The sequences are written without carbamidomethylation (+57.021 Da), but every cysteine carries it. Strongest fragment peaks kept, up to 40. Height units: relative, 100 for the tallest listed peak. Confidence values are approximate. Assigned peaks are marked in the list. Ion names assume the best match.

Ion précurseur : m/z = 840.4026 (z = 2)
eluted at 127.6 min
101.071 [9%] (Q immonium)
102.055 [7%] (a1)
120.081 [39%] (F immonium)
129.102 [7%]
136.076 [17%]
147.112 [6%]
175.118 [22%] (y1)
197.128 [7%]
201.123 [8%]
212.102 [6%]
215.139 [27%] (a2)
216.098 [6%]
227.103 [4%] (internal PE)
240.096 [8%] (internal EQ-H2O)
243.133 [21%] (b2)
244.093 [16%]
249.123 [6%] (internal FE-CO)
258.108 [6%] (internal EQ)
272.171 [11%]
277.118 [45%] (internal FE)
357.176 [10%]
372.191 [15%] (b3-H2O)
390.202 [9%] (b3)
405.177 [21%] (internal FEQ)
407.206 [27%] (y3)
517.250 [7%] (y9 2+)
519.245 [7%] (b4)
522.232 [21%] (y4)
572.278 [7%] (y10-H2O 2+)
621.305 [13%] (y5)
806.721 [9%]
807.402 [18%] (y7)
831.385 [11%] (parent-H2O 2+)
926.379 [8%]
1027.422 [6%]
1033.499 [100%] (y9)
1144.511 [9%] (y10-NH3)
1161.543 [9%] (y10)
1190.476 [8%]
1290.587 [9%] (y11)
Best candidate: EIFEQPESVVN(+0.98)TMR
Estimated probability: 99%
Chemical formula: C72H114N18O26S; Calculated monoisotopic mass: 1678.7872 Da; Precursor mass error: +2.0 ppm; Matched intensity: 79%; Protein match: Glutamine--fructose-6-phosphate aminotransferase [isomerizing] 1 (GFPT1, Q06210); Order taken from the database: E1-I2, P6-E7, S8-V9, T12-M13

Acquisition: The sample is from Homo sapiens. Sample conditions: material: colorectal tissue, microdissected cells (FFPE); clinical group: adenoma. Peptides were produced with trypsin as the protease. Frag. method: HCD.